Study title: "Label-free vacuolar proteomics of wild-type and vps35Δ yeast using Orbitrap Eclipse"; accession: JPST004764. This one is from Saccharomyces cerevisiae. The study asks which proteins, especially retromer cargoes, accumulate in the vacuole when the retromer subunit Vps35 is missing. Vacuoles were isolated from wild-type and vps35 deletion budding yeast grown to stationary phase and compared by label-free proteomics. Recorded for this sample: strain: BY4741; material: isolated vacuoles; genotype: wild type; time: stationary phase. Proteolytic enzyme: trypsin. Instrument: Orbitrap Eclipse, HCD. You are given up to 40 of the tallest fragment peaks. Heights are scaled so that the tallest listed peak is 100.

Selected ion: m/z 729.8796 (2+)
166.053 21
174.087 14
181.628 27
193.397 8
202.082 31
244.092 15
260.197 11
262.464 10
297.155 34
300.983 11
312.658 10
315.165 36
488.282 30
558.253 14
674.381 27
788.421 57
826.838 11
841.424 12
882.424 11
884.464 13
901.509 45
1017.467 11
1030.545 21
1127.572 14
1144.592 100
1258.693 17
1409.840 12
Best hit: NSINEINSVNNLK 99%
PTMs: none
Mass error: -1.9 ppm
Share of listed intensity explained: 72%
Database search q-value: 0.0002
Observed mass: 1457.745 Da
Residues whose order the peaks leave open: N1-S2, S8-V9, L12-K13
Annotated peaks: 174.087 a(2), 202.082 b(2), 244.092 int NE, 260.197 y(2), 297.155 b(3)-H2O, 315.165 b(3), 488.282 y(4), 558.253 b(5), 674.381 y(6), 788.421 y(7), 901.509 y(8), 1030.545 y(9), 1127.572 y(10)-NH3, 1144.592 y(10)